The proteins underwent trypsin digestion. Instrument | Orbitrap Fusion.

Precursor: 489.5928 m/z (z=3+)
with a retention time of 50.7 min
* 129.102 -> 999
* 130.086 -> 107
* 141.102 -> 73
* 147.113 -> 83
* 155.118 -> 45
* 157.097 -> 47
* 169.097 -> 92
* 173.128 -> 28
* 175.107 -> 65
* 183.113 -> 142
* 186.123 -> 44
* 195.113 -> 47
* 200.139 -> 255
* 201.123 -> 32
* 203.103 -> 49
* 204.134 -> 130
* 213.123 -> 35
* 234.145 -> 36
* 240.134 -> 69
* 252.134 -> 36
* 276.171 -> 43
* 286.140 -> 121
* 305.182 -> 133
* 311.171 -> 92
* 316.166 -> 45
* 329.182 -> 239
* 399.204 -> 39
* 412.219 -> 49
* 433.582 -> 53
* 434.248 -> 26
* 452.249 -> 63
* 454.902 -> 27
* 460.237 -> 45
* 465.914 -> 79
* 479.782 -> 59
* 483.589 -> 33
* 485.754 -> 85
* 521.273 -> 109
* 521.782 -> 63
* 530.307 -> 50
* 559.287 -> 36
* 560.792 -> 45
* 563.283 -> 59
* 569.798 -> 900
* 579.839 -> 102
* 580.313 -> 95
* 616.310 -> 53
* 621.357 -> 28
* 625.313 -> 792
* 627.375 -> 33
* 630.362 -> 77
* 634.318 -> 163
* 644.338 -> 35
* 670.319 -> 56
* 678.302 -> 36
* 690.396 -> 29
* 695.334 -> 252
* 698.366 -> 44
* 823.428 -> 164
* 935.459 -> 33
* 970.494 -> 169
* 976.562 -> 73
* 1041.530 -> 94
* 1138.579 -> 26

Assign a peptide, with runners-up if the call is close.
AKEPAFKDQFTGK
P(correct): 99%

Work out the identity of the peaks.
129.102 y1-H2O, 569.798 y10²⁺, 625.313 y11-H2O²⁺, 200.139 b2, 695.334 y6, 329.182 b3, 970.494 y8, 823.428 y7, 634.318 y11²⁺, 183.113 b2-NH3, 305.182 y3, 204.134 y2, 521.273 y9²⁺, 130.086 y1-NH3, 580.313 y5, 1041.530 y9, 169.097 internal PA, 311.171 b3-H2O, 485.754 y8²⁺, 147.113 y1, 465.914 y12³⁺, 141.102 internal PA-CO, 240.134 b5-H2O²⁺, 452.249 y4, 563.283 y5-NH3, 412.219 y7²⁺, 560.792 y10-H2O²⁺, 316.166 internal PAF, 698.366 y12²⁺, 186.123 y2-H2O, 276.171 internal FK, 678.302 y6-NH3, 559.287 internal PAFKD, 644.338 b6, 483.589 p-H2O³⁺, 1138.579 y10